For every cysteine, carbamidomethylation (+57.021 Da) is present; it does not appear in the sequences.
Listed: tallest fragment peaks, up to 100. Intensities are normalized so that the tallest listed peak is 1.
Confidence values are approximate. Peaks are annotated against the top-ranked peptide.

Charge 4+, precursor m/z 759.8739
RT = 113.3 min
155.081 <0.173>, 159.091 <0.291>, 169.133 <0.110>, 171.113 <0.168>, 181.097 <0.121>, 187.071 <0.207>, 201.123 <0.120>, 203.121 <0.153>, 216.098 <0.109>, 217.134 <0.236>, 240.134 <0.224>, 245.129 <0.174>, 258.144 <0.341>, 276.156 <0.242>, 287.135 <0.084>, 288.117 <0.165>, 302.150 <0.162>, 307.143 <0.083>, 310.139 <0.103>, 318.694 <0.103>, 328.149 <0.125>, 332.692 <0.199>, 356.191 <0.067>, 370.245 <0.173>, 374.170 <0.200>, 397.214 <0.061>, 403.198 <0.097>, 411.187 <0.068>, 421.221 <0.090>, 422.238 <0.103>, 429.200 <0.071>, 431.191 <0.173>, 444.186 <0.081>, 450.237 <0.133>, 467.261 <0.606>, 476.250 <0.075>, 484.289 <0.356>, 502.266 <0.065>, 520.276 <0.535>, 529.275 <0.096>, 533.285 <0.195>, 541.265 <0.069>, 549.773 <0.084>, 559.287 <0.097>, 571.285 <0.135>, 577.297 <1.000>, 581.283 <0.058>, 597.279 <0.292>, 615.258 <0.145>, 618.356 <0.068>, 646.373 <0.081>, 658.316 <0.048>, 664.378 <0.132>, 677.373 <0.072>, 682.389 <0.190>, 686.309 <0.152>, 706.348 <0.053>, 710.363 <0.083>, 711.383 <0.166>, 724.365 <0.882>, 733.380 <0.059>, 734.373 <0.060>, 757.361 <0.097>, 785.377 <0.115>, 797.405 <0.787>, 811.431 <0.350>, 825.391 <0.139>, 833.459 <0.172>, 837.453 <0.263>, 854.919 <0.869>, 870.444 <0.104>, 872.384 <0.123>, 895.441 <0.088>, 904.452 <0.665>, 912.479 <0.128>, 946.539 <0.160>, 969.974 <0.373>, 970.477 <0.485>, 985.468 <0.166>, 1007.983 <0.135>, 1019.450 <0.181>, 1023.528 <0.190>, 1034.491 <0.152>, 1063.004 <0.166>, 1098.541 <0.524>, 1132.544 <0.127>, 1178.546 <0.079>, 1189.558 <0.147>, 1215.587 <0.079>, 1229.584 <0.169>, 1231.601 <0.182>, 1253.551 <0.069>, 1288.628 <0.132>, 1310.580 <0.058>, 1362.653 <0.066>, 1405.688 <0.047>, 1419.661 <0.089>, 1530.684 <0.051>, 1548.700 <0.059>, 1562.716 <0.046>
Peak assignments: [(276.156, "y2 +EK"), (520.276, "y4 +PF"), (577.297, "y5 +G"), (724.365, "y6 +F"), (837.453, "y7 +L"), (1023.528, "y8 +W"), (711.383, "y11(2+) +RLE"), (797.405, "y13(2+) +GD"), (854.919, "y14(2+) +D"), (904.452, "y15(2+) +V"), (969.974, "y16(2+) +M"), (1034.491, "y17(2+) +E"), (1063.004, "y18(2+) +G"), (370.245, "b3 +KQL"), (484.289, "b4 +N"), (682.389, "b6 +PT"), (811.431, "b7 +E"), (912.479, "b8 +T"), (1098.541, "b10 +GE"), (549.773, "b10(2+)"), (1229.584, "b11 +M"), (258.144, "y2-H2O"), (502.266, "y4-H2O"), (559.287, "y5-H2O"), (706.348, "y6-H2O"), (240.134, "b2-NH3"), (467.261, "b4-NH3"), (664.378, "b6-H2O"), (332.692, "b6-H2O(2+)"), (397.214, "b7-H2O(2+)"), (476.250, "b9-H2O(2+)"), (541.265, "b10-NH3(2+)"), (155.081, "internal GP"), (187.071, "internal GE"), (217.134, "internal PF-CO"), (245.129, "internal PF"), (288.117, "internal ETG"), (302.150, "internal FGP"), (310.139, "internal PTE-H2O"), (328.149, "internal PTE"), (356.191, "internal QLN"), (374.170, "internal PFE"), (429.200, "internal PTET"), (431.191, "internal GPFE"), (444.186, "internal DGDR"), (615.258, "internal PTETGE"), (159.091, "W immonium"), (970.477, "y16(2+) isotope")]
Possible peptides:
* KQLNPTETGEMVDGDRLEWLFGPFEK 0.99
Theoretical neutral mass: 3035.4699 Da | Mass error: -1.1 ppm | Bonds covered: 17 of 25 | Observed mass: 3035.466 Da | Residues whose order the peaks leave open: K1-L3, P5-T6, G14-D15, R16-E18, P23-F24, E25-K26

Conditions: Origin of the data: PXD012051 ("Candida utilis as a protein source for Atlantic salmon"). The sample was obtained from Salmo salar. The sample: material: blood plasma. Proteins were proteolysed with trypsin. What were the spectra measured on? Q Exactive.